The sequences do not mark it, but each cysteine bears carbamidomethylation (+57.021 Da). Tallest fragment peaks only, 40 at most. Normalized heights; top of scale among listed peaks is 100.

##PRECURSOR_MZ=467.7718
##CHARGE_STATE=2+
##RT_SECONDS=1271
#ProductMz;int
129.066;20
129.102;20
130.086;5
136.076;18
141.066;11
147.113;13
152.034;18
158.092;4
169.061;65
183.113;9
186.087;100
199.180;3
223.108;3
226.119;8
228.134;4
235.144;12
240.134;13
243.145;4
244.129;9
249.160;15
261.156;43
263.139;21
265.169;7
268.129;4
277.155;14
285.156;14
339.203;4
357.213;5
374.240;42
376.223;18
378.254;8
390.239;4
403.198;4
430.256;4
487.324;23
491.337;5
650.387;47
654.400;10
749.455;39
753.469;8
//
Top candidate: GQVYILNK [secure, 99%]
Mods: none
Chemical formula: C43H71N11O12
Error: +0.7 ppm
Explained intensity: 80%
Backbone bonds with an ion: 6 of 7
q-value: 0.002
Observed mass: 933.529 Da
Annotation: 129.10 -> y1-H2O | 130.09 -> y1-NH3 | 136.08 -> imm(Y) | 147.11 -> y1 | 158.09 -> a2 | 169.06 -> b2-NH3 | 186.09 -> b2 | 228.13 -> internal-QV | 235.14 -> internal-VY-CO | 243.15 -> y2-H2O | 244.13 -> y2-NH3 | 249.16 -> internal-YI-CO | 261.16 -> y2 | 263.14 -> internal-VY | 268.13 -> b3-NH3 | 277.16 -> internal-YI | 285.16 -> b3 | 357.21 -> y3-NH3 | 374.24 -> y3 | 376.22 -> internal-VYI | 390.24 -> internal-YIL | 487.32 -> y4 | 650.39 -> y5 | 749.46 -> y6

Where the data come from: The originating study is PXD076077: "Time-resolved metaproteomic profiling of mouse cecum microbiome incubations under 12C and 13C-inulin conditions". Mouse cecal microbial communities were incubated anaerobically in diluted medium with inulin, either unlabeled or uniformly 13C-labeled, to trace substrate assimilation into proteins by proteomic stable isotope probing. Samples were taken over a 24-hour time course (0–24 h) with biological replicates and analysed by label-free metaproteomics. Digestion enzyme: trypsin. Setup: Orbitrap Fusion, HCD.